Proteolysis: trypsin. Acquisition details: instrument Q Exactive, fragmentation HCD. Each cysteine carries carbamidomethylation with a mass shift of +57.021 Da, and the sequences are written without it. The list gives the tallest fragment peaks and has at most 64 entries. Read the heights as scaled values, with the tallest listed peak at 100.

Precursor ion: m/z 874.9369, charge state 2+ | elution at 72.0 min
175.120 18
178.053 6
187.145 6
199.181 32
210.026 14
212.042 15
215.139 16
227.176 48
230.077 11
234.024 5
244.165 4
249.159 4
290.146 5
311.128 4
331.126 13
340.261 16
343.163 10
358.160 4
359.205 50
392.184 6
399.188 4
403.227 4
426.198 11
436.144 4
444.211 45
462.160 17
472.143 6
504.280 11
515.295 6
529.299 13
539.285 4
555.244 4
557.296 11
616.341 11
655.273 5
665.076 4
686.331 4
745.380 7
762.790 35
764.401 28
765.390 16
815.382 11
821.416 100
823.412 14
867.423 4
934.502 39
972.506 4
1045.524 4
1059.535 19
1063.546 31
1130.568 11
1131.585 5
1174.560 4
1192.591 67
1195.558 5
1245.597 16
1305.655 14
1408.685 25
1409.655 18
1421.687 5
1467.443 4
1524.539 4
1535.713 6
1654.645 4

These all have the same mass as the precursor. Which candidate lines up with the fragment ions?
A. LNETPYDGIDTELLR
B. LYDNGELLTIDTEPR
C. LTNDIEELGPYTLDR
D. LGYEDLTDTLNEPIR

Final answer: C, LTNDIEELGPYTLDR. Matches (b and y ions) = 1 for A, 3 for B, 15 for C and 1 for D.

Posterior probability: 99%
Fragment assignments: [(175.120, "y1"), (290.146, "y2"), (403.227, "y3"), (504.280, "y4"), (764.401, "y6"), (821.416, "y7"), (934.502, "y8"), (1063.546, "y9"), (1192.591, "y10"), (215.139, "b2"), (444.211, "b4"), (557.296, "b5"), (686.331, "b6"), (815.382, "b7"), (1245.597, "b11"), (1045.524, "y9-H2O"), (426.198, "b4-H2O"), (539.285, "b5-H2O"), (187.145, "a2"), (529.299, "a5"), (230.077, "int. ND"), (331.126, "int. TND"), (343.163, "int. NDI"), (358.160, "int. DIE")]